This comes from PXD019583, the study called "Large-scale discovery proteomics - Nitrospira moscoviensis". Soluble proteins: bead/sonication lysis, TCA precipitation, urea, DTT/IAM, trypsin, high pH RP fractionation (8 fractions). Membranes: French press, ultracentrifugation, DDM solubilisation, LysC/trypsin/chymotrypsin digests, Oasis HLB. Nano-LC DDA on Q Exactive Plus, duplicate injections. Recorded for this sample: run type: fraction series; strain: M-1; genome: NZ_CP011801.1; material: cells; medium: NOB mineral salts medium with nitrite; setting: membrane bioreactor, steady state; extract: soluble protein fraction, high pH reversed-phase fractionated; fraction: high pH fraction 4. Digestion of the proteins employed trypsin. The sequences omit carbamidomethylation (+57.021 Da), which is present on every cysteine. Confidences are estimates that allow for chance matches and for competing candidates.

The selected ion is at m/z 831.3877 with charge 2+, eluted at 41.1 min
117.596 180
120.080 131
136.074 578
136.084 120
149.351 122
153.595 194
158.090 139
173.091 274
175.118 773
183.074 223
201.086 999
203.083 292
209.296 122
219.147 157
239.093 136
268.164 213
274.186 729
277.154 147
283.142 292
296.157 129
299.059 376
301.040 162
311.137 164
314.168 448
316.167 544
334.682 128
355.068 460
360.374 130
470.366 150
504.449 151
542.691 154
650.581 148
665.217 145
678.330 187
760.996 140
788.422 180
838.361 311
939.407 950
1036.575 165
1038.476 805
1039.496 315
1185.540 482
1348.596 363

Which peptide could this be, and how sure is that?
EAIYFVTCTNCKR
Probability: 99%
Other possibilities: none

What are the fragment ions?
F immonium 120.080
Y immonium 136.074
y1-NH3 158.090
a2 173.091
y1 175.118
b2-H2O 183.074
b2 201.086
int IY 277.154
int YF-CO 283.142
b3-H2O 296.157
int YF 311.137
b3 314.168
y5 678.330
y6 838.361
y7 939.407
y8 1038.476
y9 1185.540
y10 1348.596

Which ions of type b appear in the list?
b2 and b3.

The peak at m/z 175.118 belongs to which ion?
Assignment for m/z 175.118: y1, i.e. the last residue (R), charge 1+.